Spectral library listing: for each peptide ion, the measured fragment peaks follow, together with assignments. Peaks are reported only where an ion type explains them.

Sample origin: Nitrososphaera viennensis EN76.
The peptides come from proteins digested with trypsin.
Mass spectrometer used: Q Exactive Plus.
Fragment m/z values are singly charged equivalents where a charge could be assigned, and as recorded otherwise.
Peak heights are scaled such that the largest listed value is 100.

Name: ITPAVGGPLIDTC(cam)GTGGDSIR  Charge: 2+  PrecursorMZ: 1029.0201
169.097 65 [int. PA]
171.113 3 [int. AV]
175.119 11 [y1]
187.144 9 [a2]
211.143 2 [int. PL]
212.103 4 [int. GGP]
215.139 14 [b2]
268.165 49 [int. PAV]
270.144 6 [int. TPA]
288.200 2 [y2]
294.182 4 [b3-18]
312.189 2 [b3]
325.186 20 [int. PAVG]
355.234 3 [a4]
369.213 11 [int. TPAV]
375.234 20 [y3]
381.249 3 [int. GPLI]
382.207 10 [int. PAVGG]
383.228 13 [b4]
464.287 3 [b5-18]
482.299 4 [b5]
539.319 3 [b6]
578.330 2 [b7-18]
596.340 2 [b7]
604.307 7 [y6]
762.372 12 [y8]
912.953 3 [y19-18^2]
1023.453 40 [y10]
1138.481 86 [y11]
1251.563 28 [y12]
1461.697 64 [y14]
1518.718 28 [y15]
1575.751 86 [y16]
1674.819 18 [y17]
1842.902 100 [y19]
Confidence in the match: secure

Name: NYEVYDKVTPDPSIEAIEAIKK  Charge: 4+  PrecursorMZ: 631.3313
183.113 5 [int. VT-18]
185.092 16 [int. PS]
201.087 6 [int. EA]
201.123 22 [int. VT]
213.087 22 [int. PD]
229.117 4 [int. EV]
243.134 7 [int. IE]
244.129 6 [int. DK]
250.119 100 [a2]
261.087 15 [b2-17]
265.118 8 [int. YE-28]
275.208 19 [y2]
278.113 34 [b2]
293.114 10 [int. YE]
314.135 4 [int. TPD]
314.170 8 [int. IEA]
379.161 4 [a3]
385.207 7 [int. AIEA]
388.290 3 [y3]
407.153 23 [b3]
427.219 6 [int. PSIE]
442.263 4 [y8-18^2]
459.330 20 [y4]
588.372 36 [y5]
639.297 7 [int. PDPSIE]
701.457 26 [y6]
705.896 21 [y13^2]
772.491 44 [y7]
883.520 8 [y8-18]
901.535 68 [y8]
1014.620 19 [y9]
1101.650 11 [y10]
1112.532 4 [b9]
1198.705 79 [y11]
1410.775 7 [y13]
1511.829 17 [y14]
Confidence in the match: secure

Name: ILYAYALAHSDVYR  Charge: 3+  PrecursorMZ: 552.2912
136.076 100 [immonium Y]
175.120 6 [y1]
199.181 96 [a2]
207.113 20 [int. YA-28]
227.176 21 [b2]
235.108 21 [int. YA]
348.194 12 [int. LYA]
398.175 11 [int. YAY]
597.808 9 [y10^2]
639.314 13 [y5]
776.375 17 [y6]
847.408 44 [y7]
960.490 20 [y8]
1031.526 10 [y9]
Confidence in the match: secure